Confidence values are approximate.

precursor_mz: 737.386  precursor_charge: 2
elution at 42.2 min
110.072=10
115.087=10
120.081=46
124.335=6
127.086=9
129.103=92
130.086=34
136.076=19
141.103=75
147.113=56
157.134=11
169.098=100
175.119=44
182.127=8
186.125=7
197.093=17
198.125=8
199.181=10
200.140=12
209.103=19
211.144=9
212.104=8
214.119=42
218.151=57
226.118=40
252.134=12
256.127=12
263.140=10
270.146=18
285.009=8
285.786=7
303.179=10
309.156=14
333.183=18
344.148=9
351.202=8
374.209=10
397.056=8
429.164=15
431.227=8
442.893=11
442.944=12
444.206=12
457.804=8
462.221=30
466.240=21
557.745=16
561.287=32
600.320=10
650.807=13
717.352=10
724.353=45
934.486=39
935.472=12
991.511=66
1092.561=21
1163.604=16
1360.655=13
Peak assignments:
147.113 y1 +K
218.151 y2 +A
462.221 y4 +ED
561.287 y5 +V
724.353 y6 +Y
934.486 y8 +PL
991.511 y9 +G
1092.561 y10 +T
1163.604 y11 +A
214.119 b2 +VN
129.103 y1-18
130.086 y1-17
200.140 y2-18
444.206 y4-18
197.093 b2-17
186.125 a2
252.134 int PAT-18
270.146 int PAT
344.148 int VED
374.209 int PLY
431.227 int GPLY
717.352 int PLYVED
136.076 imm. Y
Leading candidate: VNPATGPLYVEDAK
Probability: 0.99
Could also be: none close
Modified residues: none
Molecular formula: C66H104N16O22
Intensity explained: 51%
Bond coverage: 10 of 13
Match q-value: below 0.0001
Stretches of unproven order: V1-N2, P7-L8, E11-D12

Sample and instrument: The sample: material: cell pellet. Proteins were digested with trypsin. Spectrometer: Q Exactive.